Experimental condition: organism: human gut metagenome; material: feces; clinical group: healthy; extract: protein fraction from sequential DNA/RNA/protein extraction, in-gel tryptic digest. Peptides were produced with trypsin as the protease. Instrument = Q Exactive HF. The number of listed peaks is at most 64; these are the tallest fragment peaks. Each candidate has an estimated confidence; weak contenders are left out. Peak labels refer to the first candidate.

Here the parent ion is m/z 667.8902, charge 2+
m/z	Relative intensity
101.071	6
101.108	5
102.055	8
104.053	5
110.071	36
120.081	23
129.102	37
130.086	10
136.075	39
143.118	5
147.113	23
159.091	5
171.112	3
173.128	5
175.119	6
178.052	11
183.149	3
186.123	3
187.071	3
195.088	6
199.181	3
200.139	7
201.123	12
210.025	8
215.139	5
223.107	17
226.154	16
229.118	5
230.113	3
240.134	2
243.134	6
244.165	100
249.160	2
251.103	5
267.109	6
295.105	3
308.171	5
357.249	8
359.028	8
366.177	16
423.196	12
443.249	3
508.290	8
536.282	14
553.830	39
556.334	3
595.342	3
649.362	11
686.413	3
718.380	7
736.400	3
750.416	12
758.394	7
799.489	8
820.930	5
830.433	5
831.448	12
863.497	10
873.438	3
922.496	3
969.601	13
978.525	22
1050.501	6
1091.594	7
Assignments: 147.11 = y1 | 244.17 = y2 | 357.25 = y3 | 686.41 = y6 | 799.49 = y7 | 969.60 = y9 | 553.83 = y10 2+ | 229.12 = b2 | 366.18 = b3 | 423.20 = b4 | 536.28 = b5 | 649.36 = b6 | 736.40 = b7 | 978.53 = b9 | 129.10 = y1-H2O | 130.09 = y1-NH3 | 226.15 = y2-H2O | 718.38 = b7-H2O | 201.12 = a2 | 508.29 = a5 | 143.12 = int. GI-CO | 171.11 = int. GI | 195.09 = int. HG | 215.14 = int. IE-CO | 243.13 = int. IE | 267.11 = int. EH | 308.17 = int. HGI | 443.25 = int. LSIE | 101.11 = immonium K | 102.06 = immonium E | 110.07 = immonium H
Possible peptides:
- VEHGILSIEIPK | 0.99
Theoretical neutral mass: 1333.7606 Da | Matched intensity: 65% | Backbone bonds with an ion: 9 of 11 | Neutral mass: 1333.766 Da